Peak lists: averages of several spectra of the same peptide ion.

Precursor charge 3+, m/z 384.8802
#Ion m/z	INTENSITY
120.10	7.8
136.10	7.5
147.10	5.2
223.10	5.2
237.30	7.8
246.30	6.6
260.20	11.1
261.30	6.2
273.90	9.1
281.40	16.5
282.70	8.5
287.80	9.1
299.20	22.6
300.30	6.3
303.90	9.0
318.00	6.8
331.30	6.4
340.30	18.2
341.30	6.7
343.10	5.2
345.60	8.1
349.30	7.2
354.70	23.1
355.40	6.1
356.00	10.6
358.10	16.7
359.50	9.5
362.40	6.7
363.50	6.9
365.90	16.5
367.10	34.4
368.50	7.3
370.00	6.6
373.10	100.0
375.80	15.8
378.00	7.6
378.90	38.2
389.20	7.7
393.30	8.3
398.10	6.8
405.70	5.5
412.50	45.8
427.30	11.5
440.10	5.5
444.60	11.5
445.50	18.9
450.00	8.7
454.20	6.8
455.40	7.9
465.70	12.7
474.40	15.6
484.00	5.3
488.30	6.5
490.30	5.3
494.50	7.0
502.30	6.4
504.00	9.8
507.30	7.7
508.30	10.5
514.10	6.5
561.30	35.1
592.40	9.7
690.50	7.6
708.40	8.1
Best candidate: KGTASFSDIVK (almost certain)
Modified residues: none | Monoisotopic mass: 1151.6186 Da | Share of listed intensity explained: 32% | Bonds covered: 7 of 10 | Protein: Homoserine dehydrogenase (hom6, O94671) | Order not fixed by the main ion series: K1-A4
Peak annotations: 147.10 y1; 246.30 y2; 359.50 y3; 474.40 y4; 561.30 y5; 281.40 y5++; 708.40 y6; 354.70 y6++; 358.10 b4; 592.40 b6; 427.30 b5-H2O; 287.80 b6-H2O++; 340.30 b7++ or b4-H2O; 445.50 b9-H2O++ or b5; 504.00 b10++ or y10-H2O++; 378.90 parent-H2O+++; 120.10 Imm-F

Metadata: Species sampled: Schizosaccharomyces pombe. Fragmentation was carried out by CID. Fragments were measured at unit resolution, so match them within 0.5 m/z.